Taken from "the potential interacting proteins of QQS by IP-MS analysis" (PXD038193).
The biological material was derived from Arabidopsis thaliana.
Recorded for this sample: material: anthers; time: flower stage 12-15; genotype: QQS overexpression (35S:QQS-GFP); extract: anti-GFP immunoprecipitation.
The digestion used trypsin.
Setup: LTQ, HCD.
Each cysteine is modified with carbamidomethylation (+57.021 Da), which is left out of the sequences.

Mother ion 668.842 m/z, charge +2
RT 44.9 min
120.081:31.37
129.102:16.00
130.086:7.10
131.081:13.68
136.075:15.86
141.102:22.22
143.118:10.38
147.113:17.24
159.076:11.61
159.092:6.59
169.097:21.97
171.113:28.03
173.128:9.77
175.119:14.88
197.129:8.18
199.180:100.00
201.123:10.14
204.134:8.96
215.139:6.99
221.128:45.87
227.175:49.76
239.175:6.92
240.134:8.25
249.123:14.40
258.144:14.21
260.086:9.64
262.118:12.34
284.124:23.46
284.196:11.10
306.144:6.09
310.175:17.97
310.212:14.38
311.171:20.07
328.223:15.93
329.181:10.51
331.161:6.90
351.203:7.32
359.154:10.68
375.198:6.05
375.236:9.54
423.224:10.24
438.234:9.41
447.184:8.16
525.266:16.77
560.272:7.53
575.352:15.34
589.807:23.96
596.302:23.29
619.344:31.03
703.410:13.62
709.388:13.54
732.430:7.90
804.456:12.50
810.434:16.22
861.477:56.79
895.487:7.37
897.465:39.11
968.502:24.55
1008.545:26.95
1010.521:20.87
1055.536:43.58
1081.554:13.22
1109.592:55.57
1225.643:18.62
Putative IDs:
1. SAPADYLPVFEK 99%
Modified residues: none
Elemental formula: C63H93N13O19
Calculated monoisotopic mass: 1335.6711 Da
Explained intensity: 20%
Cleavages seen: 8 of 11
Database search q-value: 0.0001
Peak labels:
147.113,y1
423.224,y3
619.344,y5
732.430,y6
895.487,y7
1010.521,y8
1081.554,y9
589.807,y10++
159.076,b2
129.102,y1-H2O
130.086,y1-NH3
258.144,y2-H2O
131.081,a2
120.081,F immonium
136.075,Y immonium